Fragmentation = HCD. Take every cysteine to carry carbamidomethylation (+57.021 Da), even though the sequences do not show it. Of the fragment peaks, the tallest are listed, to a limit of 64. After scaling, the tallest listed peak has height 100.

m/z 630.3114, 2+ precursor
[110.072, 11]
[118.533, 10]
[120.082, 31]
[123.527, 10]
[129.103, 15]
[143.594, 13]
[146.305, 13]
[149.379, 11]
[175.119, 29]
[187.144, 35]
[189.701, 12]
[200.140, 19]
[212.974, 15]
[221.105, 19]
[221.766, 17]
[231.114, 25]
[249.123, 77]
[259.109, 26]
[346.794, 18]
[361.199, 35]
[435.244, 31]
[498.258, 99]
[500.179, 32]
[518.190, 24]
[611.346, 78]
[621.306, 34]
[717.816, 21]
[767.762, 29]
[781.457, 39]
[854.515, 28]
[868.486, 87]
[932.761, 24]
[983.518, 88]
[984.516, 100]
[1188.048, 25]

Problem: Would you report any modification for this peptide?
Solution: No, there is none to report.

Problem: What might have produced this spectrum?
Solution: EFDSGLLHWR [99%]

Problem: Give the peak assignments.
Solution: 110.07: Imm-H, 120.08: Imm-F, 175.12: y1, 249.12: a2, 259.11: b2-H2O, 361.20: y2, 498.26: y3, 518.19: b5-H2O, 611.35: y4, 621.31: p-H2O^2, 781.46: y6, 868.49: y7, 983.52: y8, 984.52: y8 M+1